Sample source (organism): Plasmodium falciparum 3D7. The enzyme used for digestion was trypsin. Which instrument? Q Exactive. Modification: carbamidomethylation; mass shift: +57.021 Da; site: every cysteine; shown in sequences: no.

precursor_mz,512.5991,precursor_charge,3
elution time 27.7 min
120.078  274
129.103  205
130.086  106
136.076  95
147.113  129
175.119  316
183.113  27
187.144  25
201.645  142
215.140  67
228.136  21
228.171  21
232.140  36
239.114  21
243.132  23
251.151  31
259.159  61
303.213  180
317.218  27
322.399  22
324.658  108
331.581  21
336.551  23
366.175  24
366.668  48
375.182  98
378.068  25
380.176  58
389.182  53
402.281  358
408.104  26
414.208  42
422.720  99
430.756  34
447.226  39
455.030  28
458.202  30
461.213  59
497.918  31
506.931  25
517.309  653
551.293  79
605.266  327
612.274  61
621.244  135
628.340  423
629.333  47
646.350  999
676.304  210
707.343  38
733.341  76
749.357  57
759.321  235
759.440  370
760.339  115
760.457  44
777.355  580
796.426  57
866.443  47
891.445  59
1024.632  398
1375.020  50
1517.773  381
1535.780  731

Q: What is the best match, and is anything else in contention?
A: FGREDATLEDVKR
Confidence: near certain, 99%

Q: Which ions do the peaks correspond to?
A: 120.08 = Imm-F | 175.12 = y1+ | 187.14 = internal TL-CO | 201.65 = y3++ | 215.14 = internal TL | 228.17 = internal VK | 243.13 = internal LE | 259.16 = y4++ | 303.21 = y2+ | 380.18 = b7-H2O++ | 389.18 = b7++ | 402.28 = y3+ | 458.20 = internal GRED | 506.93 = p-NH3+++ | 517.31 = y4+ | 605.27 = b5+ | 628.34 = y5-H2O+ | 629.33 = y5-NH3+ | 646.35 = y5+ | 676.30 = b6+ | 749.36 = a7+ | 759.44 = y6+ | 760.34 = b7-NH3+ | 777.36 = b7+ | 1535.78 = p+

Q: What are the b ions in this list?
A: b5, b6 and b7.

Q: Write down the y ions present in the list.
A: y1, y2, y3, y4, y5 and y6.

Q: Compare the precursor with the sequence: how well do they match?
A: Compared with the calculated m/z (512.5986), the error amounts to +1.0 ppm.